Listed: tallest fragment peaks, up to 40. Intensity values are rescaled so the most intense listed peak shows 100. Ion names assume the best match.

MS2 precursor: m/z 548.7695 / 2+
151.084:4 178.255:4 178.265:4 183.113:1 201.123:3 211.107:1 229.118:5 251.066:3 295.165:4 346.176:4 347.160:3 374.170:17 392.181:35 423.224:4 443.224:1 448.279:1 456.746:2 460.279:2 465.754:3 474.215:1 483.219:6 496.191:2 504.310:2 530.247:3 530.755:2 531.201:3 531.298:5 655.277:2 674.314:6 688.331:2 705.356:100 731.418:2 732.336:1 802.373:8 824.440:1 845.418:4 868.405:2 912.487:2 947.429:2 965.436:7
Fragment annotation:
y2 +YL	295.165
y3 +Q	423.224
y6 +PGQ	705.356
b2 +EV	229.118
b3 +Y	392.181
b6 +PGQ	674.314
b7 +Q	802.373
b8 +Y	965.436
y6-NH3	688.331
b2-H2O	211.107
b3-H2O	374.170
b8-H2O	947.429
a2	201.123
Plausible peptides:
1) EVYPGQQYL [99%]
Modifications: none
Formula: C51H73N11O16
Theoretical neutral mass: 1095.5237 Da
Precursor mass error: +0.7 ppm
Cleavages seen: 5 of 8
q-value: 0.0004
Protein's organism: Homo sapiens
Stretches of unproven order: E1-V2, P4-Q6

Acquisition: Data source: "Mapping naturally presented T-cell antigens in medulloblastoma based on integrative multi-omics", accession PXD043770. Source organism: Homo sapiens. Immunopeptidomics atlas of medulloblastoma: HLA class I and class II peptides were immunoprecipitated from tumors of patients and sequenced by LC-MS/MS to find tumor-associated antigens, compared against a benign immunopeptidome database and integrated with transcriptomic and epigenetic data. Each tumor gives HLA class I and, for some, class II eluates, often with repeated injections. Experimental condition: material: brain tumor tissue; clinical group: medulloblastoma; extract: HLA class I immunoprecipitation (W6/32). Digestion enzyme: none used. Spectra were recorded on Orbitrap Fusion Lumos using CID fragmentation.